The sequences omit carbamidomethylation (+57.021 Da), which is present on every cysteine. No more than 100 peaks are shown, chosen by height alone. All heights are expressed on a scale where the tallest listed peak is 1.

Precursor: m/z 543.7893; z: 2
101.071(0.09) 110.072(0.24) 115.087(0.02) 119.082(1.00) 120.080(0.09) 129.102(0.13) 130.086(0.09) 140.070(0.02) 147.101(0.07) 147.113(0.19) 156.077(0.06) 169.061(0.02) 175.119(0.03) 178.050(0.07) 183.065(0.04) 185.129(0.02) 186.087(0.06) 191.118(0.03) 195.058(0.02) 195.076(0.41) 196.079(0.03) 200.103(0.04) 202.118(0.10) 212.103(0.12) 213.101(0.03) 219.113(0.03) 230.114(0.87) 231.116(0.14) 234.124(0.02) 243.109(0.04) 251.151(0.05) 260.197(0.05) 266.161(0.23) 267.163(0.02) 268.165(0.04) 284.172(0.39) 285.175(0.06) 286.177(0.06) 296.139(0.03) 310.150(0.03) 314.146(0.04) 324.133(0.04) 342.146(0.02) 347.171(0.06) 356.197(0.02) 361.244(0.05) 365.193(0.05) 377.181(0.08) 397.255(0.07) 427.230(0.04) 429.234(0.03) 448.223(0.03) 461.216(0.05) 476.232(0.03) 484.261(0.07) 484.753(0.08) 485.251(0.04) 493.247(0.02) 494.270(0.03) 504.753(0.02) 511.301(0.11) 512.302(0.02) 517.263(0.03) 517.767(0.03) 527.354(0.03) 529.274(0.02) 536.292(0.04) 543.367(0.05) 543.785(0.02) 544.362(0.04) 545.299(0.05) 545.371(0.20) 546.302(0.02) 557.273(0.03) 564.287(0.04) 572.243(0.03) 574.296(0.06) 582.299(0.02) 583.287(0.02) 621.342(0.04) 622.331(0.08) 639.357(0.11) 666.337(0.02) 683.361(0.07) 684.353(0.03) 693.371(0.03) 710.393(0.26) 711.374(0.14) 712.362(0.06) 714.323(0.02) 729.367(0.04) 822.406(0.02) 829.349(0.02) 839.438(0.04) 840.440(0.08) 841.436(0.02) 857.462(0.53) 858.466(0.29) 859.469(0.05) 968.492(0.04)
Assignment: TQFAQNLHK - very strong
Modified residues: none
Matched intensity: 59%
Backbone bonds with an ion: 7 of 8
Protein match: Dynein gamma chain, flagellar outer arm (ODA2, Q39575)
Organism: Chlamydomonas reinhardtii
Observed mass: 1085.564 Da
Residues whose order the peaks leave open: T1-Q2
Peak assignments:
imm. Q 101.071
imm. H 110.072
imm. F 120.080
y1-H2O 129.102
y1-NH3 130.086
y1 147.113
int FA-CO 191.118
int AQ 200.103
a2 202.118
b2-H2O 212.103
int FA 219.113
b2 230.114
b2 13C 231.116
int QN 243.109
int LH 251.151
y2-H2O 266.161
y2-H2O 13C 267.163
y2 284.172
y2 13C 285.175
int AQN 314.146
int QFA 347.171
int NLH 365.193
b3 377.181
y3 397.255
int AQNL 427.230
y7++ 429.234
b4 448.223
int FAQN 461.216
y8-NH3++ 484.753
y8-NH3++ 13C 485.251
y4-NH3 494.270
y4 511.301
y4 13C 512.302
precursor++ 543.785
y5-NH3 622.331
y5 639.357
y6-NH3 693.371
y6 710.393
y7-NH3 840.440
y7 857.462
y7 13C 858.466
y7 13C2 859.469
y8-NH3 968.492

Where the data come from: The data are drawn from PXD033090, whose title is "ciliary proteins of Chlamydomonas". Sample species: Chlamydomonas reinhardtii. The sample: strain: 21gr (CC-1690, mt+); genotype: wild type; material: cilia. Digest: trypsin. The mass spectrometer used was Q Exactive HF, with HCD as the fragmentation method.